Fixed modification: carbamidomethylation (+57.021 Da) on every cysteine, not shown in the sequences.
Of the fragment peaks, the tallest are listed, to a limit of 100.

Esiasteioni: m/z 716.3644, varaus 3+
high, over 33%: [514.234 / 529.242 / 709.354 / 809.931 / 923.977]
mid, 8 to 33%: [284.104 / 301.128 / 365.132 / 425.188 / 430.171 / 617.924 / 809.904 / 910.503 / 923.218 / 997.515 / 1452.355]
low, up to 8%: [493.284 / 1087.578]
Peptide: NWEVPAVDKSQAISTSTGTR
Reliability: weak
Precursor neutral mass: 2146.071 Da
Fragment assignments:
284.104,b_2-NH3
301.128,b_2
430.171,b_3
529.242,b_4
709.354,y_7
809.931,y_16++
923.977,y_18++

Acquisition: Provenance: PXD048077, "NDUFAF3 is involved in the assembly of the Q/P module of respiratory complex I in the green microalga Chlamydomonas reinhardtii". The specimen is from Chlamydomonas reinhardtii. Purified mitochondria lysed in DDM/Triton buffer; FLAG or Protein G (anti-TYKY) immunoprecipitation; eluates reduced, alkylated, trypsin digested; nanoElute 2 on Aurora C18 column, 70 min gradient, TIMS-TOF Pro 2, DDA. Experimental condition: material: purified mitochondria; extract: immunoprecipitation eluate. Proteins were digested with trypsin. For these measurements the instrument was Q Exactive.